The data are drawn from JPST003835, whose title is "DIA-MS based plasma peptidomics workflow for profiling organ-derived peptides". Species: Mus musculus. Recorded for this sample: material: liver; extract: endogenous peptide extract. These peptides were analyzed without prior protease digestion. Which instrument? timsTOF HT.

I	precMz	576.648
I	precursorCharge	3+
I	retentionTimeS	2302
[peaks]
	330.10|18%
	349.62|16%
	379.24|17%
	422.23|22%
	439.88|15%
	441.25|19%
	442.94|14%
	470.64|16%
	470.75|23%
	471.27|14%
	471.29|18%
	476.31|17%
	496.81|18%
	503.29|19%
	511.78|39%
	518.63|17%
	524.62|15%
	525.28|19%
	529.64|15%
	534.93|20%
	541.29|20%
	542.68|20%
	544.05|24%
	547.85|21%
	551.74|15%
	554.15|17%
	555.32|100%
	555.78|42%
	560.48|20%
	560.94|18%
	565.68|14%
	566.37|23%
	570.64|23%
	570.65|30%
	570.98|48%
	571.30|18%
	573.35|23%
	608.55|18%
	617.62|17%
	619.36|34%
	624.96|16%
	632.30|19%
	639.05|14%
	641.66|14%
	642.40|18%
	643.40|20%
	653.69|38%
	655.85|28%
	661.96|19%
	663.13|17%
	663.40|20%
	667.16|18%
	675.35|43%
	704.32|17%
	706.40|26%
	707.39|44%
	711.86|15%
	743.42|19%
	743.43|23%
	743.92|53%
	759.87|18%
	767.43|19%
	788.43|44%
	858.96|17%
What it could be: {"[Acetyl]-AEYLRLPHSLAM[Oxidation]IR": 0.90}
Modified residues: acetylation on the N-terminus and oxidation on M12
Calculated monoisotopic mass: 1726.9189 Da
Explained intensity: 22%
Bonds covered: 6 of 13
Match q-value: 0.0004
Precursor neutral mass: 1726.922 Da
Residues whose order the peaks leave open: A1-E2, Y3-R5, L10-R14
Marked peaks: 422.23 is y7++, 470.75 is y8++, 511.78 is b8++, 570.64 is prec-H2O+++, 570.98 is prec-NH3+++, 619.36 is y5, 675.35 is b5, 706.40 is y6, 711.86 is b12-H2O++, 743.42 is y12++, 788.43 is b6